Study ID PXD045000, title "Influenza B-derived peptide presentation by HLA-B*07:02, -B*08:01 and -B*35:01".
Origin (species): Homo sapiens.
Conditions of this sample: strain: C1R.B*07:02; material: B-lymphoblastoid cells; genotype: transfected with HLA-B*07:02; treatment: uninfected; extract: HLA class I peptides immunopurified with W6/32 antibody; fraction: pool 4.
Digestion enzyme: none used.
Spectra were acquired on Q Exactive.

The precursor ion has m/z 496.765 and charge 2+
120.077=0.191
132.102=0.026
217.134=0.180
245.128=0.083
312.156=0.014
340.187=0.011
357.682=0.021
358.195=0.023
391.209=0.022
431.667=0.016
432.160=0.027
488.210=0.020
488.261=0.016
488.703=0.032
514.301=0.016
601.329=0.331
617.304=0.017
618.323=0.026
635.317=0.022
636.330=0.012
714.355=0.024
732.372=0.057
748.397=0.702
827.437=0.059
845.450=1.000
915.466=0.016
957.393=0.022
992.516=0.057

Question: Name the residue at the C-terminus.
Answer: L/I (leucine or isoleucine).

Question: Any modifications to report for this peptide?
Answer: Nope.

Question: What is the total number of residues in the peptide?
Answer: 8 residues in total.

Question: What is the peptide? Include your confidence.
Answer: FPFSRPEL (99%)

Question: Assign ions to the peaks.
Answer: 132.102: y1; 217.134: a2; 245.128: b2; 340.187: y3-H2O; 358.195: y3; 391.209: internal-FSR; 488.261: internal-PFSR; 514.301: y4; 601.329: y5; 714.355: internal-PFSRPE; 748.397: y6; 827.437: y7-H2O; 845.450: y7; 992.516: p

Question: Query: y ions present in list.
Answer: y1, y3, y4, y5, y6 and y7.

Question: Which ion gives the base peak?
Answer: Ion y7 is the peak at m/z 845.450: the last 7 residues (PFSRPEL), charge 1+.

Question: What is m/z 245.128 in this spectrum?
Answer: You are looking at b2 at m/z 245.128, which corresponds to the first 2 residues (FP), charge 1+.